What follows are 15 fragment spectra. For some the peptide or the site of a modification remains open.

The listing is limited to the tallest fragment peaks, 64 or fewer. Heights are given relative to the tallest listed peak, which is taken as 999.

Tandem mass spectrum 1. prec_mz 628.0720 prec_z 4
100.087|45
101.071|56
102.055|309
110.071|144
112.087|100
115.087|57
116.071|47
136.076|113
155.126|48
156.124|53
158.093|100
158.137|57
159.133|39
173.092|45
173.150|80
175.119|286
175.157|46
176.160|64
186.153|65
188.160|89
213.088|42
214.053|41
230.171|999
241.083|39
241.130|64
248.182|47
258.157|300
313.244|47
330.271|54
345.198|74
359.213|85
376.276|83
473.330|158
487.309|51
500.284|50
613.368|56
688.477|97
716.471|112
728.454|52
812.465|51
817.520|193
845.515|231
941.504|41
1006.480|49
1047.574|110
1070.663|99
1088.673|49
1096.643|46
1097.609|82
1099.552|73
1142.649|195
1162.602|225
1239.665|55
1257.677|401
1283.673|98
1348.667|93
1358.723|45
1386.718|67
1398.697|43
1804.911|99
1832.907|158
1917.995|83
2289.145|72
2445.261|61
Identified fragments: 175.119 -> y1 +R | 345.198 -> b1 +[TMT6plex]-D | 1047.574 -> b5 | 1162.602 -> b6 +D | 1348.667 -> b8 +AD | 1832.907 -> b12 | 158.093 -> y1-NH3 | 258.157 -> y2-CH4SO | 500.284 -> y4-CH4SO | 613.368 -> y5-CH4SO | 812.465 -> y7-CH4SO | 941.504 -> y8-CH4SO | 1097.609 -> y9-CH4SO | 1283.673 -> y11-CH4SO | 1398.697 -> y12-CH4SO | 1804.911 -> a12 | 101.071 -> Imm-Q | 102.055 -> Imm-E | 112.087 -> Imm-R-NH3 | 230.171 -> cleaved tag
Possible identities:
* [TMT6plex]-DK[TMT6plex]TEDDADREAQLLEM[Oxidation]R (prob. 90%)

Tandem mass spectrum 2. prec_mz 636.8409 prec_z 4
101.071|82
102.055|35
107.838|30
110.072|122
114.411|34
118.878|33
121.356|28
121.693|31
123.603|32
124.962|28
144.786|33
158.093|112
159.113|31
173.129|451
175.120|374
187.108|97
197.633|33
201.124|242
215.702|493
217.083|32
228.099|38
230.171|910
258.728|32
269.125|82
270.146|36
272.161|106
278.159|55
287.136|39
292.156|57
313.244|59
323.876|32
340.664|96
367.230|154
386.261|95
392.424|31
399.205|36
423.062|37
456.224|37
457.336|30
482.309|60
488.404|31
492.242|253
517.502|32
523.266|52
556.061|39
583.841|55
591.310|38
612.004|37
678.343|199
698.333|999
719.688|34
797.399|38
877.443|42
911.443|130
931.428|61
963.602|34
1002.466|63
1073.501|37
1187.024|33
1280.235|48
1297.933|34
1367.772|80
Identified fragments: 175.120 -> y1 +R | 492.242 -> y4 +TSE | 591.310 -> y5 +V | 678.343 -> y6 +S | 877.443 -> y8 +AQ | 367.230 -> b1 +[TMT6plex]-H | 292.156 -> b3²⁺ +SE | 698.333 -> b4 +D | 797.399 -> b5 +V | 399.205 -> b5²⁺ | 911.443 -> b6 +N | 456.224 -> b6²⁺ | 1367.772 -> b8 +VK[TMT6plex] | 158.093 -> y1-NH3 | 287.136 -> y2-NH3 | 340.664 -> b4-H2O²⁺ | 159.113 -> int VS-CO | 173.129 -> int VT-CO | 187.108 -> int VS | 201.124 -> int VT | 217.083 -> int SE | 457.336 -> int VK[TMT6plex] | 101.071 -> Imm-Q | 102.055 -> Imm-E | 110.072 -> Imm-H | 230.171 -> cleaved tag
Possible identities:
* [TMT6plex]-HSEDVNVK[TMT6plex]VSNAQSVTSER (prob. 99%)

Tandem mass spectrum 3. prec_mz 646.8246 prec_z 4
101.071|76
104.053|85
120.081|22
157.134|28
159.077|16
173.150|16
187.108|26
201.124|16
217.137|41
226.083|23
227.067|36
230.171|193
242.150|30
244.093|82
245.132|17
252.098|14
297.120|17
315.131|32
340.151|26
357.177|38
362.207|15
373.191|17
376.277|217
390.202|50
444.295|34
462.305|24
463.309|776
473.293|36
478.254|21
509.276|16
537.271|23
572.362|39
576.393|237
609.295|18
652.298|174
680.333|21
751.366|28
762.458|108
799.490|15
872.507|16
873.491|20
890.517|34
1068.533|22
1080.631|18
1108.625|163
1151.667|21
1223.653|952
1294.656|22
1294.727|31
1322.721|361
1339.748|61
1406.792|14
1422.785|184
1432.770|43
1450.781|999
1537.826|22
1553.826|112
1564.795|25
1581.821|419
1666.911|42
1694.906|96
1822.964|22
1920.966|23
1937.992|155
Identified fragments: 444.295 -> y4 | 478.254 -> b2 +[TMT6plex]-TM[Oxidation] | 609.295 -> b3 +M | 680.333 -> b4 +A | 101.071 -> Imm-Q | 104.053 -> Imm-M | 230.171 -> cleaved tag
Possible identities:
* [TMT6plex]-TM[Oxidation]MAC[Carbamidomethyl]GGSIQTSVNALSADVLGR (prob. 55%)
* something unlisted (prob. 45%)

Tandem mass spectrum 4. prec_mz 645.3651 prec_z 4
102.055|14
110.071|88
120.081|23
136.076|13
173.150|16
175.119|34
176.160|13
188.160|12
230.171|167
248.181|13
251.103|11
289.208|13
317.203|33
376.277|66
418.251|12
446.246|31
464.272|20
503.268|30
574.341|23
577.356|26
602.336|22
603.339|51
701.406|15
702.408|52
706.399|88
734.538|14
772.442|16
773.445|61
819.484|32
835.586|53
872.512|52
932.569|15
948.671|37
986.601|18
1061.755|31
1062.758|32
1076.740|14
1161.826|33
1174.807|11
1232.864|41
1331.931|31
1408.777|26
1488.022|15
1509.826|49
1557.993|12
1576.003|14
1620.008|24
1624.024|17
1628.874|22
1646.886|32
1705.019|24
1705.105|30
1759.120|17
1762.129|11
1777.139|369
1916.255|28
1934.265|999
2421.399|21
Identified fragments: 175.119 -> y1 +R | 1408.777 -> y9 | 1509.826 -> y10 +T | 1646.886 -> y11 +H | 317.203 -> b1 +[TMT6plex]-S | 464.272 -> b2 +F | 577.356 -> b3 +L | 706.399 -> b4 +E | 819.484 -> b5 +I | 932.569 -> b6 +L | 1628.874 -> y11-H2O | 289.208 -> a1 | 102.055 -> Imm-E | 110.071 -> Imm-H | 120.081 -> Imm-F | 136.076 -> Imm-Y | 230.171 -> cleaved tag
Possible identities:
* [TMT6plex]-SFLEILHTYQK[TMT6plex]EQLNTR (prob. 99%)

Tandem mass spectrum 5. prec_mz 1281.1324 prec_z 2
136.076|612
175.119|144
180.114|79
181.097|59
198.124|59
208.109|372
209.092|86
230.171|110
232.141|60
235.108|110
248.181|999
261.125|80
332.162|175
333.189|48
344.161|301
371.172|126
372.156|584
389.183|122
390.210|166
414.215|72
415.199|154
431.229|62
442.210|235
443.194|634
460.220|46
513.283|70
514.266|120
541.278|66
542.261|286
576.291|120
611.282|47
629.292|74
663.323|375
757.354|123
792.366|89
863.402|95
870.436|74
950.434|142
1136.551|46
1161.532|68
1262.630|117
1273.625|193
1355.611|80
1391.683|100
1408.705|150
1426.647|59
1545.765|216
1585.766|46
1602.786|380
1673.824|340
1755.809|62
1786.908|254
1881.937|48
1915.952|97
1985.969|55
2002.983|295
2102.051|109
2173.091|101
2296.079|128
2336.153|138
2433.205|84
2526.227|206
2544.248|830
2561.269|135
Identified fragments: 175.119 -> y1 +R | 232.141 -> y2 +G | 333.189 -> y3 +T | 390.210 -> y4 +G | 576.291 -> y5 +W | 663.323 -> y6 +S | 792.366 -> y7 +E | 863.402 -> y8 +A | 950.434 -> y9 +S | 1985.969 -> b17 | 1161.532 -> y11-H2O | 1355.611 -> y13-H2O | 1426.647 -> y14-H2O | 1755.809 -> y17-H2O | 1881.937 -> b16-NH3 | 2561.269 -> parent | 136.076 -> Imm-Y | 230.171 -> cleaved tag
Possible identities:
* [TMT6plex]-QPYAVSELAGHQTSAESWGTGR (prob. 90%)

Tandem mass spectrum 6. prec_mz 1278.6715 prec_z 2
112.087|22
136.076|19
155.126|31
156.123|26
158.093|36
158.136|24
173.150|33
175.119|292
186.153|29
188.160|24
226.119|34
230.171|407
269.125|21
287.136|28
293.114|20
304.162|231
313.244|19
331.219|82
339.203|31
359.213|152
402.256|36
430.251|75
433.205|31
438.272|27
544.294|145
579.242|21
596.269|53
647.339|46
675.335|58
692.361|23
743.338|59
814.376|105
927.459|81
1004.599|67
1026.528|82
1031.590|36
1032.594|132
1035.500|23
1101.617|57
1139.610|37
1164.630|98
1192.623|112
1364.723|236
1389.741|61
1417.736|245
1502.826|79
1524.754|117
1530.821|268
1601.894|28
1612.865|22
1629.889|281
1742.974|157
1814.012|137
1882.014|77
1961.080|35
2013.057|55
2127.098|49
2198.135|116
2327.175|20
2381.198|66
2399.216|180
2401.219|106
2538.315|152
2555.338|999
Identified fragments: 175.119 -> y1 +R | 304.162 -> y2 +E | 433.205 -> y3 +E | 596.269 -> y4 +Y | 743.338 -> y5 +F | 814.376 -> y6 +A | 927.459 -> y7 +I | 1026.528 -> y8 +V | 1139.610 -> y9 +I | 1364.723 -> y11 +PQ | 1524.754 -> y12 +C[Carbamidomethyl] | 1882.014 -> y13 +K[TMT6plex] | 2013.057 -> y14 +M | 2127.098 -> y15 +N | 2198.135 -> y16 +A | 359.213 -> b1 +[TMT6plex]-E | 430.251 -> b2 +A | 544.294 -> b3 +N | 675.335 -> b4 +M | 1032.594 -> b5 +K[TMT6plex] | 1192.623 -> b6 +C[Carbamidomethyl] | 1417.736 -> b8 +PQ | 1530.821 -> b9 +I | 1629.889 -> b10 +V | 1742.974 -> b11 +I | 1814.012 -> b12 +A | 1961.080 -> b13 +F | 158.093 -> y1-NH3 | 287.136 -> y2-NH3 | 579.242 -> y4-NH3 | 1612.865 -> b10-NH3 | 331.219 -> a1 | 402.256 -> a2 | 647.339 -> a4 | 1004.599 -> a5 | 1164.630 -> a6 | 1389.741 -> a8 | 1502.826 -> a9 | 1601.894 -> a10 | 226.119 -> int PQ | 293.114 -> int YE | 339.203 -> int PQI | 438.272 -> int PQIV | 112.087 -> Imm-R-NH3 | 136.076 -> Imm-Y | 230.171 -> cleaved tag
Possible identities:
* [TMT6plex]-EANMK[TMT6plex]C[Carbamidomethyl]PQIVIAFYEER (prob. 99%)

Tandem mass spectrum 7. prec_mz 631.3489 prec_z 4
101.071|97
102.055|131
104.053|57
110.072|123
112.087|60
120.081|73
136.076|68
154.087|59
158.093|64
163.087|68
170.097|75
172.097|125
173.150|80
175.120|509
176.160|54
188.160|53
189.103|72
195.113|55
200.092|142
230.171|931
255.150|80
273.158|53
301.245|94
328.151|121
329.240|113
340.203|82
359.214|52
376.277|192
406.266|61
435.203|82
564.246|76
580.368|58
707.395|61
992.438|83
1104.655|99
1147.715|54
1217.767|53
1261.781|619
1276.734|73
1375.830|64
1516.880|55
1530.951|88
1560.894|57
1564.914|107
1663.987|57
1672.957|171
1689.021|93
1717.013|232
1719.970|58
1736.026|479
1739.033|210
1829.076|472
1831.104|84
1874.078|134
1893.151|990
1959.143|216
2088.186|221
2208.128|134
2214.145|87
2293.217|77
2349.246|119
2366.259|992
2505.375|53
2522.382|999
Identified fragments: 175.120 -> y1 +R | 435.203 -> y3 +ME | 564.246 -> y4 +E | 992.438 -> y8 | 359.214 -> b1 +[TMT6plex]-E | 1530.951 -> b7 | 1717.013 -> b9 +GE | 1959.143 -> b11 +LE | 2088.186 -> b12 +E | 158.093 -> y1-NH3 | 1689.021 -> a9 | 2522.382 -> parent | 101.071 -> Imm-Q | 102.055 -> Imm-E | 104.053 -> Imm-M | 112.087 -> Imm-R-NH3 | 230.171 -> cleaved tag
Possible identities:
* [TMT6plex]-EK[TMT6plex]QTK[TMT6plex]VEGELEEMER (prob. 90%)

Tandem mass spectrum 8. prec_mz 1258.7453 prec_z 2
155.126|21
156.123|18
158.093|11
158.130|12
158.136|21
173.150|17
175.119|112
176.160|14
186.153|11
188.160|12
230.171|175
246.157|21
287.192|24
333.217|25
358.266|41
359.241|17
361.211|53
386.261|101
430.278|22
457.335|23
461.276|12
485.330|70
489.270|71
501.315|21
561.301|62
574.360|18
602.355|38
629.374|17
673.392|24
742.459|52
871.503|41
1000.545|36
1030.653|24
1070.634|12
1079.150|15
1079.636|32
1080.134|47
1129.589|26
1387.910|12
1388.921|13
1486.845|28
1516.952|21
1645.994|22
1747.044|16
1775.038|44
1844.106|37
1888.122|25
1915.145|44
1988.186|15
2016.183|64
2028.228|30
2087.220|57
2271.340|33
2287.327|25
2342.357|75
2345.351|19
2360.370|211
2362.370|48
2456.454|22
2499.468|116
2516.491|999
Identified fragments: 175.119 -> y1 +R | 246.157 -> y2 +A | 359.241 -> y3 +L | 430.278 -> y4 +A | 501.315 -> y5 +A | 629.374 -> y6 +Q | 742.459 -> y7 +L | 871.503 -> y8 +E | 1000.545 -> y9 +E | 1129.589 -> y10 +E | 1486.845 -> y11 +K[TMT6plex] | 1844.106 -> y12 +K[TMT6plex] | 1915.145 -> y13 +A | 2028.228 -> y14 +L | 361.211 -> b1 +[TMT6plex]-M | 489.270 -> b2 +Q | 602.355 -> b3 +L | 673.392 -> b4 +A | 1030.653 -> b5 +K[TMT6plex] | 1387.910 -> b6 +K[TMT6plex] | 1516.952 -> b7 +E | 1645.994 -> b8 +E | 1775.038 -> b9 +E | 1888.122 -> b10 +L | 2016.183 -> b11 +Q | 2087.220 -> b12 +A | 1079.636 -> b13²⁺ +A | 2271.340 -> b14 +L | 158.093 -> y1-NH3 | 1070.634 -> b13-H2O²⁺ | 333.217 -> a1 | 461.276 -> a2 | 574.360 -> a3 | 1747.044 -> a9 | 1988.186 -> a11 | 2516.491 -> parent | 230.171 -> cleaved tag | 1080.134 -> b13²⁺ iso1 | 1388.921 -> b6 iso1
Possible identities:
* [TMT6plex]-MQLAK[TMT6plex]K[TMT6plex]EEELQAALAR (prob. 99%)

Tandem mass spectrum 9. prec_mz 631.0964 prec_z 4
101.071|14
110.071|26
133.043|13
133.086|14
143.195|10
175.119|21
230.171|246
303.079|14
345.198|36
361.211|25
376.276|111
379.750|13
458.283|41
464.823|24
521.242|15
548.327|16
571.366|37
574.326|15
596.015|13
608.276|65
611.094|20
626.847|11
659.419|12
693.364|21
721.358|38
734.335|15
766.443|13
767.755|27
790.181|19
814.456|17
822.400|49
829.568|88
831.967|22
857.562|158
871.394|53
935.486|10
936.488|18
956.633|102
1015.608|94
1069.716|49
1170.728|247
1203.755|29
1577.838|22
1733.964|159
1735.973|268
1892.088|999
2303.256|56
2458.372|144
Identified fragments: 175.119 -> y1 +R | 1203.755 -> y6 | 345.198 -> b1 +[TMT6plex]-D | 458.283 -> b2 +L | 571.366 -> b3 +I | 814.456 -> b5 +QD | 626.847 -> parent-NH3⁴⁺ | 101.071 -> Imm-Q | 230.171 -> cleaved tag
Possible identities:
* [TMT6plex]-DLIQDQNM[Oxidation]DEK[TMT6plex]GK[TMT6plex]QR (prob. 90%)

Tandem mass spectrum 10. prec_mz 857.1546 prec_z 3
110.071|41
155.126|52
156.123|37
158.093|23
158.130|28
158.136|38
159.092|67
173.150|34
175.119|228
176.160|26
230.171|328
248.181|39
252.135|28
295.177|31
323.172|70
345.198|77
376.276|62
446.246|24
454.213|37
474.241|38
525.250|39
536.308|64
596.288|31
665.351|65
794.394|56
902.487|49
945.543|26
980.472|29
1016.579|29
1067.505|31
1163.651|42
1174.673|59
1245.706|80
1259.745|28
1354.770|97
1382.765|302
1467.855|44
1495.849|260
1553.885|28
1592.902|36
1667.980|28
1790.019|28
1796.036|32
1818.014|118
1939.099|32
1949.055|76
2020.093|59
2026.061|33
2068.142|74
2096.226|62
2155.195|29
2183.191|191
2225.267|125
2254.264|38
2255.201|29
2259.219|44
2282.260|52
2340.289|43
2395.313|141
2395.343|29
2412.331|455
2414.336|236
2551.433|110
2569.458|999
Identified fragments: 175.119 -> y1 +R | 902.487 -> y8 | 1259.745 -> y9 +K[TMT6plex] | 1553.885 -> y11 +FF | 2096.226 -> y15 | 2225.267 -> y16 +E | 345.198 -> b1 +[TMT6plex]-D | 474.241 -> b2 +E | 945.543 -> b5 +GGK[TMT6plex] | 1016.579 -> b6 +A | 1163.651 -> b7 +F | 1667.980 -> b9 +FK[TMT6plex] | 1796.036 -> b11 +GA | 2183.191 -> b14 +WSN | 2282.260 -> b15 +V | 2395.343 -> b16 +L | 158.093 -> y1-NH3 | 446.246 -> a2 | 2155.195 -> a14 | 2254.264 -> a15 | 2569.458 -> parent | 159.092 -> Imm-W | 230.171 -> cleaved tag
Possible identities:
* [TMT6plex]-DEGGK[TMT6plex]AFFK[TMT6plex]GAWSNVLR (prob. 99%)

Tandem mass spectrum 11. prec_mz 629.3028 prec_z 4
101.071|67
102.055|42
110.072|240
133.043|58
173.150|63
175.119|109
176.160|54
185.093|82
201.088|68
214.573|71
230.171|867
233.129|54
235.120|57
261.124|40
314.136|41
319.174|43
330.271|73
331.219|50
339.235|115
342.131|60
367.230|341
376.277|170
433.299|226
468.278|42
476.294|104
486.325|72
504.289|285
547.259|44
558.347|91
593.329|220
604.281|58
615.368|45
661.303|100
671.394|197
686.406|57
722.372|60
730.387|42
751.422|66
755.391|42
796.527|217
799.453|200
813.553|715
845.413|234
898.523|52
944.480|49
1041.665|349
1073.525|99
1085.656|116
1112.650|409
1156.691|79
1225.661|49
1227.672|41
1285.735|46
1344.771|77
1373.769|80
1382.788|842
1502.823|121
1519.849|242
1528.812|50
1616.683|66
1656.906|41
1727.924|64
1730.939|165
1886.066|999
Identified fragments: 175.119 -> y1 +R | 547.259 -> y7 | 604.281 -> y8 +G | 661.303 -> y9 +G | 1616.683 -> y24 | 185.093 -> b2 +[Acetyl]-AA | 314.136 -> b3 +E | 671.394 -> b4 +K[TMT6plex] | 799.453 -> b5 +Q | 898.523 -> b6 +V | 101.071 -> Imm-Q | 102.055 -> Imm-E | 230.171 -> cleaved tag
Possible identities:
* [Acetyl]-AAEK[TMT6plex]QVPGGGGGGGSGGGGGSGGGGSGGGR (prob. 90%)

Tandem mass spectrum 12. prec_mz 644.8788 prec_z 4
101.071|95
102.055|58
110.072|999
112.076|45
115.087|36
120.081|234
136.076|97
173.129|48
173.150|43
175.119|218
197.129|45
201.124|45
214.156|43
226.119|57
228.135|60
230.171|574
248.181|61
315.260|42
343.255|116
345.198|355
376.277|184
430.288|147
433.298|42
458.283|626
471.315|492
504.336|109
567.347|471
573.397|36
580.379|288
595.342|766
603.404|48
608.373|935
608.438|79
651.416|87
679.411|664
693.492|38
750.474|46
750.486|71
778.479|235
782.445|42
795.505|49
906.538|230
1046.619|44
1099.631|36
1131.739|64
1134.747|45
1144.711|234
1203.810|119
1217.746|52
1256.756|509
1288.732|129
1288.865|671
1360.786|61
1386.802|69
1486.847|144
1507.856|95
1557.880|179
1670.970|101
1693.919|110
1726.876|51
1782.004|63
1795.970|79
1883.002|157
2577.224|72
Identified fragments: 175.119 -> y1 +R | 1046.619 -> y7 | 1256.756 -> y9 +PL | 1486.847 -> y11 +TE | 1557.880 -> y12 +A | 1670.970 -> y13 +L | 343.255 -> b1 +[TMT6plex]-I | 471.315 -> b2 +Q | 608.373 -> b3 +H | 679.411 -> b4 +A | 778.479 -> b5 +V | 906.538 -> b6 +Q | 1782.004 -> y14-NH3 | 315.260 -> a1 | 580.379 -> a3 | 651.416 -> a4 | 750.486 -> a5 | 228.135 -> int VQ | 101.071 -> Imm-Q | 102.055 -> Imm-E | 110.072 -> Imm-H | 230.171 -> cleaved tag
Possible identities:
* [TMT6plex]-IQHAVQLATEPLEK[TMT6plex]AVQSR (prob. 99%)

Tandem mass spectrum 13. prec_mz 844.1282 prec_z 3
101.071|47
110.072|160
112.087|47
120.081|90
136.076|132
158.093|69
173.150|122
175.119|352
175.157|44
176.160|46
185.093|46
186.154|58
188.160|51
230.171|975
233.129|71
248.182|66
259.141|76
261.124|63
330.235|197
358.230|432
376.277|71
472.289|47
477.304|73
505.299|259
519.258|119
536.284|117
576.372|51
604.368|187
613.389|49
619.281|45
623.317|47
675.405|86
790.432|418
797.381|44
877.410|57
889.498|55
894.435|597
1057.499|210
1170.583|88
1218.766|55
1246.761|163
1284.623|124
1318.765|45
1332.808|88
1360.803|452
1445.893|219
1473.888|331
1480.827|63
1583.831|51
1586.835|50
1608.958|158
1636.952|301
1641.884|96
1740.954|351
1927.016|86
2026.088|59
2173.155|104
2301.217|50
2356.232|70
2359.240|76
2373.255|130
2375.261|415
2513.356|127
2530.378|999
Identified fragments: 175.119 -> y1 +R | 536.284 -> y4 +PYT | 623.317 -> y5 +S | 797.381 -> y7 +SS | 894.435 -> y8 +P | 1057.499 -> y9 +Y | 1170.583 -> y10 +L | 1284.623 -> y11 +N | 1641.884 -> y12 +K[TMT6plex] | 1740.954 -> y13 +V | 1927.016 -> y15 +AD | 2026.088 -> y16 +V | 2173.155 -> y17 +F | 358.230 -> b1 +[TMT6plex]-Q | 505.299 -> b2 +F | 604.368 -> b3 +V | 675.405 -> b4 +A | 790.432 -> b5 +D | 889.498 -> b6 +V | 1246.761 -> b7 +K[TMT6plex] | 1360.803 -> b8 +N | 1473.888 -> b9 +L | 1636.952 -> b10 +Y | 158.093 -> y1-NH3 | 259.141 -> y2-NH3 | 519.258 -> y4-NH3 | 877.410 -> y8-NH3 | 330.235 -> a1 | 477.304 -> a2 | 576.372 -> a3 | 1218.766 -> a7 | 1332.808 -> a8 | 1445.893 -> a9 | 1608.958 -> a10 | 2530.378 -> parent | 185.093 -> int PS | 233.129 -> int YP-CO | 261.124 -> int YP | 101.071 -> Imm-Q | 112.087 -> Imm-R-NH3 | 120.081 -> Imm-F | 136.076 -> Imm-Y | 230.171 -> cleaved tag
Possible identities:
* [TMT6plex]-QFVADVK[TMT6plex]NLYPSSSPYTR (prob. 99%)

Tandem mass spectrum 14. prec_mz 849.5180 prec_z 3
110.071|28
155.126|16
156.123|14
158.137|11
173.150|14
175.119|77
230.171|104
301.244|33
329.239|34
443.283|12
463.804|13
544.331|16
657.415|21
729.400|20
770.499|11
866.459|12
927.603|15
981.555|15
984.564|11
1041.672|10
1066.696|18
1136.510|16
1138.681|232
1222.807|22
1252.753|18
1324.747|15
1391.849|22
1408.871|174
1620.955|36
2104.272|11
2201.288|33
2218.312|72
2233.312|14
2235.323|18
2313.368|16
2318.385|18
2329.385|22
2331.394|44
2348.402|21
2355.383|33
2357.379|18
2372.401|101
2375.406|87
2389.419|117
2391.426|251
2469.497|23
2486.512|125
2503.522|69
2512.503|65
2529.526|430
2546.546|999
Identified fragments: 175.119 -> y1 +R | 1222.807 -> y6 | 1408.871 -> y8 +GE | 1620.955 -> y10 +PD | 2104.272 -> y14 | 2218.312 -> y15 +N | 329.239 -> b1 +[TMT6plex]-V | 443.283 -> b2 +N | 544.331 -> b3 +T | 657.415 -> b4 +L | 770.499 -> b5 +I | 463.804 -> b6²⁺ +R | 1138.681 -> b8 +PD | 1324.747 -> b10 +GE | 1391.849 -> y8-NH3 | 2201.288 -> y15-NH3 | 301.244 -> a1 | 2546.546 -> parent | 230.171 -> cleaved tag
Possible identities:
* [TMT6plex]-VNTLIRPDGEK[TMT6plex]K[TMT6plex]AYVR (prob. 99%)

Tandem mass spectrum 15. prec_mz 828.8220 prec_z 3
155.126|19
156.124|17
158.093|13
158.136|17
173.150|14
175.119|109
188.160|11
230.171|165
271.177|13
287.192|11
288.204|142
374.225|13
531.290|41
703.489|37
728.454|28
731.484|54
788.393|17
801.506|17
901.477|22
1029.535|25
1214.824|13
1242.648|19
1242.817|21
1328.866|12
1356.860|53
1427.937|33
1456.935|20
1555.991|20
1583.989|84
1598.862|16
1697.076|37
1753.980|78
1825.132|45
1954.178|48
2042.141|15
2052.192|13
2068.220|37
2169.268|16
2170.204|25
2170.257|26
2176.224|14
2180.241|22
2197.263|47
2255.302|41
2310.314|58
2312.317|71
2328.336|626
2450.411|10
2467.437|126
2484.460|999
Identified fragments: 175.119 -> y1 +R | 288.204 -> y2 +I | 531.290 -> y4 +NE | 788.393 -> y6 +QE | 901.477 -> y7 +L | 1029.535 -> y8 +Q | 1242.648 -> y10 +NV | 1753.980 -> y13 +PGK[TMT6plex] | 287.192 -> b1 +[TMT6plex]-G | 374.225 -> b2 +S | 731.484 -> b3 +K[TMT6plex] | 1242.817 -> b6 +PGK[TMT6plex] | 1356.860 -> b7 +N | 1583.989 -> b9 +VQ | 1697.076 -> b10 +L | 1825.132 -> b11 +Q | 1954.178 -> b12 +E | 2068.220 -> b13 +N | 2197.263 -> b14 +E | 158.093 -> y1-NH3 | 271.177 -> y2-NH3 | 2180.241 -> b14-NH3 | 703.489 -> a3 | 1214.824 -> a6 | 1328.866 -> a7 | 1555.991 -> a9 | 2169.268 -> a14 | 2484.460 -> parent | 230.171 -> cleaved tag | 2170.257 -> a14 iso1
Possible identities:
* [TMT6plex]-GSK[TMT6plex]PGK[TMT6plex]NVQLQENEIR (prob. 99%)

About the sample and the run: This sample is of Homo sapiens origin. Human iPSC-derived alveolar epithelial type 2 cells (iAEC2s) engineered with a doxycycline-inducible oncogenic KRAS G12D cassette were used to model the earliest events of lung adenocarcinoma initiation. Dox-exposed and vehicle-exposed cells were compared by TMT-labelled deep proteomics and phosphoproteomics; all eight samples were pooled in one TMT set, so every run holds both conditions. Proteins were cut into peptides with trypsin. Tandem mass spectra were obtained on Q Exactive HF-X. Multiply charged fragments may be listed at their singly charged m/z, since the data were charge-deconvoluted.